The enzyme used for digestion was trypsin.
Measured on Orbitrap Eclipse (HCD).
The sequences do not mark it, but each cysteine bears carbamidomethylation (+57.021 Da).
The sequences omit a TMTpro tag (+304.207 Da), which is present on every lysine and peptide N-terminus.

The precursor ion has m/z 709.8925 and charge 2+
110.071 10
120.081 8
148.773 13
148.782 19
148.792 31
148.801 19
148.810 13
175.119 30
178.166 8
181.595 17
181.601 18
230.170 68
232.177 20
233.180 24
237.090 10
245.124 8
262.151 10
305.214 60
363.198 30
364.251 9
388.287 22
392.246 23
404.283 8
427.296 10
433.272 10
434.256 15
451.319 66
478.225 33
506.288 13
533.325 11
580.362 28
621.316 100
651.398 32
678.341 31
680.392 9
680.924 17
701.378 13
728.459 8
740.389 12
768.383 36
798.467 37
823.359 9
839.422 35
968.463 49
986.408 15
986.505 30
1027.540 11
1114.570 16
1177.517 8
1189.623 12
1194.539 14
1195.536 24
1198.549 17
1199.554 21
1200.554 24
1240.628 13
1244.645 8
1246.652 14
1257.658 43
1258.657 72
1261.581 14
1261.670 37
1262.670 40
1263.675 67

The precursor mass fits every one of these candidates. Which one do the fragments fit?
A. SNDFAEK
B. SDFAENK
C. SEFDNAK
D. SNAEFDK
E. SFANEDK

Answer A: SNDFAEK. b and y ions that find a matching peak: 11 for A, 4 for B, 4 for C, 5 for D and 4 for E.

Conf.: 0.99
Fragment matches:
451.319,y1
580.362,y2
651.398,y3
798.467,y4
1027.540,y6
392.246,b1
506.288,b2
621.316,b3
768.383,b4
839.422,b5
968.463,b6
364.251,a1
740.389,a4
701.378,precursor-NH3²⁺
120.081,immonium F
305.214,cleaved tag